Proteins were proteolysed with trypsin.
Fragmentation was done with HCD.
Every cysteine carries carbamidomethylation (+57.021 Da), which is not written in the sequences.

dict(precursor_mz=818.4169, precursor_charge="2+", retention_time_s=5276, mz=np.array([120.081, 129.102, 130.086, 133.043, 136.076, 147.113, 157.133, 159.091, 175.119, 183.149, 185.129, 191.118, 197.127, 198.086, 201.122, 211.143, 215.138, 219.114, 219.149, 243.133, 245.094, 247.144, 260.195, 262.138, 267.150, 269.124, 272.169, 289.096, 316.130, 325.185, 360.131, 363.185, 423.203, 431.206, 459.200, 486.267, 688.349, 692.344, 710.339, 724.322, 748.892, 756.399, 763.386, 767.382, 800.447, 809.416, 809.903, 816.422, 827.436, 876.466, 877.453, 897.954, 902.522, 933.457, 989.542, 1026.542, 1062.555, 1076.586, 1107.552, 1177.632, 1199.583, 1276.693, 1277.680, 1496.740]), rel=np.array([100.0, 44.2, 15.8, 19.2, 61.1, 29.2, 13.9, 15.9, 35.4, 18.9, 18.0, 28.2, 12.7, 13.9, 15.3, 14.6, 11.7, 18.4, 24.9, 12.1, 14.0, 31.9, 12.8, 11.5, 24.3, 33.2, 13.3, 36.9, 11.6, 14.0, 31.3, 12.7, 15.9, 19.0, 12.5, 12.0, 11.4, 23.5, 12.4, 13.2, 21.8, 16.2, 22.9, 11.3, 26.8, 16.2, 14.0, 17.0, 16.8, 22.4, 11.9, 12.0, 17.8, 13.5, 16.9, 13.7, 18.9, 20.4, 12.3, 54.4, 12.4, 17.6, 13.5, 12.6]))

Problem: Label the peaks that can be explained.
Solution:
y2: 262.138
y3: 363.185
y6: 692.344
y7: 763.386
y8: 876.466
y9: 989.542
y10: 1076.586
y11: 1177.632
y12: 1276.693
b3: 289.096
b4: 360.131
b5: 459.200
y9-H2O 2+: 486.267
a5: 431.206
precursor-H2O 2+: 809.416
precursor-NH3 2+: 809.903
immonium C(cam): 133.043

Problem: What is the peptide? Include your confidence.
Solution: AGCAVTSLLASELTKD, probability 99%

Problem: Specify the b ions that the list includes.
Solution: b3, b4 and b5.

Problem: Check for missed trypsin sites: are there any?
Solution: The sequence shows 1: after K15.

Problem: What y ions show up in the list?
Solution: y2, y3, y6, y7, y8, y9, y10, y11 and y12.